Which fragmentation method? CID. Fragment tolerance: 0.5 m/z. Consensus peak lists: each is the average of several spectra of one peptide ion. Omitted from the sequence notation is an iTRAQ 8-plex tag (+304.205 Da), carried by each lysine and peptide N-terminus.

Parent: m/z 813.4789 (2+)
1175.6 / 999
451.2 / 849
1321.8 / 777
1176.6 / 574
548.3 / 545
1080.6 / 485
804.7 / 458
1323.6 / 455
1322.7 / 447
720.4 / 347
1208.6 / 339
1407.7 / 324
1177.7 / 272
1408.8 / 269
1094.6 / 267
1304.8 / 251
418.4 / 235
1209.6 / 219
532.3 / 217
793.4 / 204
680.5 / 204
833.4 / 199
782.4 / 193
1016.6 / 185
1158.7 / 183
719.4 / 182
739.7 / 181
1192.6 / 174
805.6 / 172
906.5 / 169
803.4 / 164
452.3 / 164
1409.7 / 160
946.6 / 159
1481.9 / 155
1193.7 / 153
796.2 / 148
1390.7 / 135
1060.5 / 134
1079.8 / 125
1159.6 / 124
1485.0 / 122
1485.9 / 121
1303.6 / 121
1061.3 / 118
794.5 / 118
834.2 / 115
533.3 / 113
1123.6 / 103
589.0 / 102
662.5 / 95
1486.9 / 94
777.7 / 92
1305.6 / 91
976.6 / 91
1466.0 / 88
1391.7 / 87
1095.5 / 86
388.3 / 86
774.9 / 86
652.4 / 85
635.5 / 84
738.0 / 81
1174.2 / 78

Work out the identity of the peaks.
y1 +K at 451.2, y3 +ND at 680.5, y4 +L at 793.4, y5 +L at 906.5, y7 +GM at 1094.6, y8 +N at 1208.6, b1 +L at 418.4, b2 +N at 532.3, b4 +GM at 720.4, b5 +L at 833.4, b6 +L at 946.6, b7 +N at 1060.5, b8 +D at 1175.6, precursor-H2O²⁺ at 804.7, y1 13C at 452.3, y4 13C at 794.5, y7 13C at 1095.5, b8 13C at 1176.6, y8 13C at 1209.6

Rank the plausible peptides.
1) LNGMLLNDK (confidence 0.99)